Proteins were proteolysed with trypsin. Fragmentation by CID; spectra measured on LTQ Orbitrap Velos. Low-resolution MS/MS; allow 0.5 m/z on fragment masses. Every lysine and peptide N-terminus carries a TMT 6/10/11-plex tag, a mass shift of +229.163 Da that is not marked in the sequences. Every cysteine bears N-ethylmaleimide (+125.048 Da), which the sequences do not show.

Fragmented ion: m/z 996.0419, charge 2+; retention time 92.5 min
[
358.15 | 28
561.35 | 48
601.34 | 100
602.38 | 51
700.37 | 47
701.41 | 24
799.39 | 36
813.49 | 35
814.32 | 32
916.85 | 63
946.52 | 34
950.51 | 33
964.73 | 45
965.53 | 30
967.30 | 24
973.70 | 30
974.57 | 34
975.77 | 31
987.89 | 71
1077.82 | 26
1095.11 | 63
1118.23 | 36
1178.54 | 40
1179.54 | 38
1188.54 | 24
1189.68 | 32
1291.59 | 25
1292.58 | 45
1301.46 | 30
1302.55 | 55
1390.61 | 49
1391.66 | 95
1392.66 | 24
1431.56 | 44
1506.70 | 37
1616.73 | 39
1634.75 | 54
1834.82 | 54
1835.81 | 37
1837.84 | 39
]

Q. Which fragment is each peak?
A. 561.35 -> y3 +ANK | 950.51 -> y6 +FLE | 1178.54 -> y7 +C | 1291.59 -> y8 +L | 1390.61 -> y9 +V | 358.15 -> b1 +Q | 601.34 -> b3 +QD | 700.37 -> b4 +V | 813.49 -> b5 +L | 1188.54 -> b7 +CF | 602.38 -> b3 isotope | 701.41 -> b4 isotope

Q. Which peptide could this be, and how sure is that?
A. QQDVLCFLEANK (confidence 99%)

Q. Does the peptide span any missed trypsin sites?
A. No.

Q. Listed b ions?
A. b1, b3, b4, b5 and b7.